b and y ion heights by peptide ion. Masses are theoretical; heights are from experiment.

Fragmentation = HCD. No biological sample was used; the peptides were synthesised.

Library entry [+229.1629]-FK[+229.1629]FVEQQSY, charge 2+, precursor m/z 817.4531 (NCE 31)
	182.081 : 9 [y1]
	269.113 : 7 [y2]
	377.239 : 6 [b1]
	397.172 : 3 [y3]
	490.820 : 20 [b4^2]
	525.230 : 1 [y4]
	555.342 : 49 [b5^2]
	619.371 : 67 [b6^2]
	683.400 : 100 [b7^2]
	726.916 : 55 [b8^2]
	734.497 : 9 [b2]
	881.565 : 14 [b3]
	980.633 : 17 [b4]
	1109.676 : 25 [b5]
	1237.734 : 18 [b6]
	1257.668 : 6 [y8]
	1365.793 : 3 [b7]

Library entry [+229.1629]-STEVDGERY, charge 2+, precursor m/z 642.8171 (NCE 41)
	182.081 : 5 [y1]
	317.202 : 13 [b1]
	338.182 : 17 [y2]
	418.250 : 12 [b2]
	467.225 : 2 [y3]
	524.246 : 100 [y4]
	547.292 : 57 [b3]
	552.280 : 6 [b8^2]
	639.273 : 6 [y5]
	646.361 : 19 [b4]
	738.342 : 9 [y6]
	761.388 : 64 [b5]
	818.409 : 20 [b6]
	867.384 : 4 [y7]
	947.452 : 19 [b7]
	968.432 : 9 [y8]

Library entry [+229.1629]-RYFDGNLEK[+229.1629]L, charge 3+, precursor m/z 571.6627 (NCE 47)
	132.102 : 23 [y1]
	193.639 : 38 [b1^2]
	275.171 : 11 [b2^2]
	348.705 : 11 [b3^2]
	386.271 : 36 [b1]
	406.219 : 100 [b4^2]
	434.729 : 22 [b5^2]
	489.360 : 85 [y2]
	491.751 : 60 [b6^2]
	548.293 : 8 [b7^2]
	549.335 : 8 [b2]
	612.814 : 8 [b8^2]
	618.402 : 52 [y3]
	696.403 : 9 [b3]
	731.486 : 10 [y4]
	811.430 : 43 [b4]
	868.451 : 13 [b5]
	902.551 : 6 [y6]
	982.494 : 29 [b6]
	1095.578 : 2 [b7]
	1224.621 : 6 [b8]

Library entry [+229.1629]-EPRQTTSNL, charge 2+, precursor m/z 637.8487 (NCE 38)
	132.102 : 3 [y1]
	246.145 : 14 [y2]
	333.177 : 7 [y3]
	359.213 : 91 [b1]
	370.716 : 5 [b4^2]
	421.240 : 4 [b5^2]
	471.764 : 9 [b6^2]
	515.280 : 21 [b7^2]
	572.301 : 56 [b8^2]
	612.367 : 6 [b3]
	916.485 : 100 [y8]
	1029.553 : 6 [b7]
	1143.596 : 3 [b8]

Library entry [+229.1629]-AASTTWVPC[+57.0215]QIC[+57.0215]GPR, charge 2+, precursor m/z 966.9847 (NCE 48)
	175.119 : 23 [y1]
	272.172 : 12 [y2]
	301.207 : 100 [b1]
	329.193 : 17 [y3]
	372.244 : 61 [b2]
	459.276 : 47 [b3]
	489.224 : 10 [y4]
	560.324 : 40 [b4]
	602.308 : 5 [y5]
	661.372 : 40 [b5]
	730.366 : 4 [y6]
	847.451 : 8 [b6]
	890.397 : 2 [y7]
	946.520 : 2 [b7]
	987.450 : 9 [y8]
	1086.518 : 1 [y9]

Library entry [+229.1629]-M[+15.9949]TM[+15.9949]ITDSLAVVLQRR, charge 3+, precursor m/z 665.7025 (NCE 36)
	175.119 : 53 [y1]
	286.685 : 5 [y4^2]
	331.220 : 8 [y2]
	336.219 : 5 [y5^2]
	377.206 : 5 [b1]
	385.753 : 5 [y6^2]
	421.272 : 5 [y7^2]
	459.279 : 3 [y3]
	477.814 : 8 [y8^2]
	478.253 : 5 [b2]
	521.330 : 100 [y9^2]
	572.363 : 11 [y4]
	578.844 : 21 [y10^2]
	625.289 : 8 [b3]
	629.367 : 13 [y11^2]
	671.431 : 11 [y5]
	685.909 : 11 [y12^2]
	738.373 : 8 [b4]
	759.427 : 18 [y13^2]
	770.500 : 11 [y6]
	809.951 : 8 [y14^2]
	841.537 : 13 [y7]
	1041.479 : 5 [b7]

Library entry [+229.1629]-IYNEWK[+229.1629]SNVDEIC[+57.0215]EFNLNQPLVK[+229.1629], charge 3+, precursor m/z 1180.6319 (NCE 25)
	343.254 : 7 [b1]
	376.276 : 48 [y1]
	475.344 : 12 [y2]
	646.874 : 7 [b6^2]
	651.393 : 4 [y9^2]
	685.481 : 100 [y4]
	747.411 : 4 [b8^2]
	749.403 : 7 [b4]
	795.929 : 4 [y11^2]
	796.945 : 13 [b9^2]
	813.540 : 19 [y5]
	854.459 : 50 [b10^2]
	918.980 : 17 [b11^2]
	927.582 : 41 [y6]
	975.522 : 31 [b12^2]
	1040.667 : 13 [y7]
	1055.538 : 13 [b13^2]
	1120.059 : 24 [b14^2]
	1154.709 : 19 [y8]
	1193.593 : 30 [b15^2]
	1250.615 : 30 [b16^2]
	1301.778 : 11 [y9]
	1307.157 : 44 [b17^2]
	1364.178 : 22 [b18^2]
	1428.207 : 46 [b19^2]
	1430.820 : 4 [y10]
	1533.276 : 9 [b21^2]
	1582.810 : 13 [b22^2]
	1599.321 : 4 [y22^2]

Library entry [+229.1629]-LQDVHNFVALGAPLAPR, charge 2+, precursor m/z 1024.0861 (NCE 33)
	175.119 : 14 [y1]
	272.172 : 14 [y2]
	343.254 : 43 [b1]
	471.313 : 14 [b2]
	553.346 : 14 [y5]
	586.340 : 100 [b3]
	681.404 : 14 [y7]
	685.408 : 29 [b4]
	822.467 : 14 [b5]
	865.525 : 29 [y9]
	1225.705 : 14 [y12]
	1362.764 : 14 [y13]
	1461.833 : 14 [y14]

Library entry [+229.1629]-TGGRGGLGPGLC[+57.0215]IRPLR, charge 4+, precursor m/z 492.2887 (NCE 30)
	175.119 : 2 [y1]
	301.185 : 2 [b4^2]
	385.256 : 1 [y3]
	443.259 : 2 [b8^2]
	492.792 : 100 [y8^2]
	520.296 : 5 [b10^2]
	527.966 : 1 [b14^3]
	541.319 : 2 [y9^2]
	569.829 : 3 [y10^2]
	576.838 : 3 [b11^2]
	598.012 : 3 [b16^3]
	656.853 : 1 [b12^2]
	683.393 : 2 [y13^2]

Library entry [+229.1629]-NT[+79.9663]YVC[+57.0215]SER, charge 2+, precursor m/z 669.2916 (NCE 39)
	175.119 : 100 [y1]
	304.162 : 4 [y2]
	344.213 : 32 [b1]
	391.194 : 10 [y3]
	525.227 : 5 [b2]
	551.224 : 17 [y4]
	650.293 : 17 [y5]
	688.290 : 4 [b3]
	787.359 : 5 [b4]
	813.356 : 52 [y6]

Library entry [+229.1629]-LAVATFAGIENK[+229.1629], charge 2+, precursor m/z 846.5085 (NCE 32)
	343.254 : 76 [b1]
	376.276 : 29 [y1]
	414.291 : 98 [b2]
	490.319 : 50 [y2]
	513.360 : 100 [b3]
	584.397 : 66 [b4]
	619.361 : 42 [y3]
	685.445 : 45 [b5]
	732.445 : 13 [y4]
	789.467 : 69 [y5]
	860.504 : 55 [y6]
	903.550 : 38 [b7]
	960.572 : 23 [b8]
	1007.572 : 40 [y7]
	1073.656 : 22 [b9]
	1108.620 : 49 [y8]
	1179.657 : 71 [y9]
	1202.698 : 16 [b10]
	1278.725 : 35 [y10]
	1316.741 : 8 [b11]
	1349.763 : 44 [y11]

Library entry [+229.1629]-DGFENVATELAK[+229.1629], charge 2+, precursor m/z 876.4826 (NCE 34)
	345.197 : 100 [b1]
	376.276 : 29 [y1]
	402.219 : 4 [b2]
	447.313 : 19 [y2]
	549.287 : 4 [b3]
	560.397 : 15 [y3]
	678.330 : 9 [b4]
	689.440 : 7 [y4]
	790.487 : 12 [y5]
	792.373 : 12 [b5]
	861.524 : 19 [y6]
	891.441 : 11 [b6]
	960.593 : 5 [y7]
	962.478 : 10 [b7]
	1063.526 : 3 [b8]
	1074.636 : 6 [y8]
	1192.568 : 9 [b9]
	1203.678 : 3 [y9]
	1305.652 : 6 [b10]
	1350.747 : 2 [y10]
	1376.690 : 6 [b11]
	1407.768 : 33 [y11]

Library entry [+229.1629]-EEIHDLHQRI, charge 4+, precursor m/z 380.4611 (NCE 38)
	132.102 : 2 [y1]
	277.164 : 24 [y4^2]
	288.203 : 12 [y2]
	306.835 : 4 [y7^3]
	333.706 : 4 [y5^2]
	359.213 : 74 [b1]
	369.703 : 18 [b4^2]
	391.219 : 10 [y6^2]
	416.262 : 48 [y3]
	427.216 : 28 [b5^2]
	459.749 : 12 [y7^2]
	488.255 : 100 [b2]
	553.320 : 32 [y4]
	601.339 : 32 [b3]
	666.405 : 18 [y5]
	781.432 : 22 [y6]
	853.425 : 4 [b5]